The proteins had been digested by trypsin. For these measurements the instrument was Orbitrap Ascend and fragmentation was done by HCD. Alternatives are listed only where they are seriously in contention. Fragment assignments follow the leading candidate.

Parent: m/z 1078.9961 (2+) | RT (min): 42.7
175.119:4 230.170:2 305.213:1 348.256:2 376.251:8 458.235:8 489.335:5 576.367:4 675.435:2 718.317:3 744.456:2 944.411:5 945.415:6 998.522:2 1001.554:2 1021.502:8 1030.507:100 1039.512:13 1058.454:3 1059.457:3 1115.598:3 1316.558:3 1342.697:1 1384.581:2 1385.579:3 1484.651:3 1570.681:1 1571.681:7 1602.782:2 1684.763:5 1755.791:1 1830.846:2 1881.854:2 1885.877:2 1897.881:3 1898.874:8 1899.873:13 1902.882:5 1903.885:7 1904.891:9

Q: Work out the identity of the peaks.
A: 175.12 y1, 458.24 y4, 718.32 y6, 944.41 y8, 1058.45 y9, 376.25 b1, 489.34 b2, 576.37 b3, 675.44 b4, 1384.58 y12-H3PO4, 1570.68 y14-H3PO4, 744.46 b5-H3PO4, 1001.55 b7-H3PO4, 1115.60 b8-H3PO4, 348.26 a1, 305.21 intact tag, 945.42 y8 M+1, 1059.46 y9 M+1

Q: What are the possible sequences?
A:
1) [TMTpro]-ALSVS[Phospho]QENPEMEGPER | firm

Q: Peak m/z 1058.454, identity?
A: The m/z 1058.454 peak is y9, meaning the last 9 residues (NPEMEGPER), charge 1+.